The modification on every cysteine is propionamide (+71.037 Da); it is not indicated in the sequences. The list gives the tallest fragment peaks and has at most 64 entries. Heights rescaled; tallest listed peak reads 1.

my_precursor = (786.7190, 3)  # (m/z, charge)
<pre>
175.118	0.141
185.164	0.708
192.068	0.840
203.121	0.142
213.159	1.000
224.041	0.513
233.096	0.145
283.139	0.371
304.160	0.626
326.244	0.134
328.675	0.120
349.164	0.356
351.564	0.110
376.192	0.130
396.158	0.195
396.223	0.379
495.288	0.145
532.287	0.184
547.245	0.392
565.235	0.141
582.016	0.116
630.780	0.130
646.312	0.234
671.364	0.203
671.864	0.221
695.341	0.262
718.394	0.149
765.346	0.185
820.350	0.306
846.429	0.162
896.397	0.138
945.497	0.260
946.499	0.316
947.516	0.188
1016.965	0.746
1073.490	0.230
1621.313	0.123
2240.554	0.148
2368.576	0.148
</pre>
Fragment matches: 175.12 y1 +R; 304.16 y2 +E; 547.25 y5 +AGD; 646.31 y6 +V; 820.35 y7 +C; 1016.97 y19^2; 1073.49 y20^2 +L; 213.16 b2 +LV; 326.24 b3 +L; 185.16 a2
Match: LVLPAARPSDGGEFQCVAGDER (high)
Monoisotopic mass: 2357.1434 Da; Precursor mass error: -3.5 ppm; Bond coverage: 7 of 21; Residues whose order the peaks leave open: L1-V2, P4-Q15, A18-D20

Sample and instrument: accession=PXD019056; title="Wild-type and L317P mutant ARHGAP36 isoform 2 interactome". Species of origin: Mus musculus. The sample: strain: NIH-3T3; material: fibroblast cells; treatment: retroviral transduction of ARHGAP36-LAP; time: 24 hours after transduction; medium: DMEM with 10% calf serum; extract: LAP tandem affinity purification (anti-GFP and S-protein beads), on-bead digest. enzyme=trypsin.